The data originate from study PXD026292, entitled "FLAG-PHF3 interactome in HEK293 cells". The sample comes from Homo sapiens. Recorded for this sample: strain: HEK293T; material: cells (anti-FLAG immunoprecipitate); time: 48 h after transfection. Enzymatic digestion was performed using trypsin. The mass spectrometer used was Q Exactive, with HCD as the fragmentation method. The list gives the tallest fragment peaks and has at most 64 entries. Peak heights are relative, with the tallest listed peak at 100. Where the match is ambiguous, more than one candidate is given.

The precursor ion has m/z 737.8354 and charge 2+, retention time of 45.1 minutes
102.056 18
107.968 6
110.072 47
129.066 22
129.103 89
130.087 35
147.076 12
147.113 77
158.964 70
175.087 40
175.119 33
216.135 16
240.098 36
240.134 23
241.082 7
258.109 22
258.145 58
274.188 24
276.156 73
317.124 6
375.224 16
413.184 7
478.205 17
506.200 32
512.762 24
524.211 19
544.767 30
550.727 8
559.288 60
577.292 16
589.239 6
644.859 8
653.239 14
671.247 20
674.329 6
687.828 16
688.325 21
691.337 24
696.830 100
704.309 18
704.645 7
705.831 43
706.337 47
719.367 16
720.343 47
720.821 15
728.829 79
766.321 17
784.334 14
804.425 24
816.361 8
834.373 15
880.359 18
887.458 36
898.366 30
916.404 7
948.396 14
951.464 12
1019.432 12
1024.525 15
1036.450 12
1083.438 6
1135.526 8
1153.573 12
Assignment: EQEHM(+15.99)INW(+15.99)VEK - probable
Calculated monoisotopic mass: 1473.6558 Da; Intensity explained: 60%; Bond coverage: 9 of 10; Protein's organism: Homo sapiens; Observed mass: 1473.656 Da; Residues whose order the peaks leave open: E1-Q2
Fragment matches:
147.113: y_1
276.156: y_2
375.224: y_3
577.292: y_4
691.337: y_5
804.425: y_6
951.464: y_7
544.767: y_8^2+
258.109: b_2
524.211: b_4
671.247: b_5
784.334: b_6
898.366: b_7
550.727: b_8^2+
129.103: y_1-18
130.087: y_1-17
258.145: y_2-18
559.288: y_4-18
887.458: y_7-64
1024.525: y_8-64
512.762: y_8-64^2+
240.098: b_2-18
241.082: b_2-17
506.200: b_4-18
653.239: b_5-18
766.321: b_6-18
834.373: b_7-64
880.359: b_7-18
1036.450: b_8-64
1135.526: b_9-64
102.056: a_1
728.829: prec-18^2+
317.124: int. NW(+15.99)
110.072: H immonium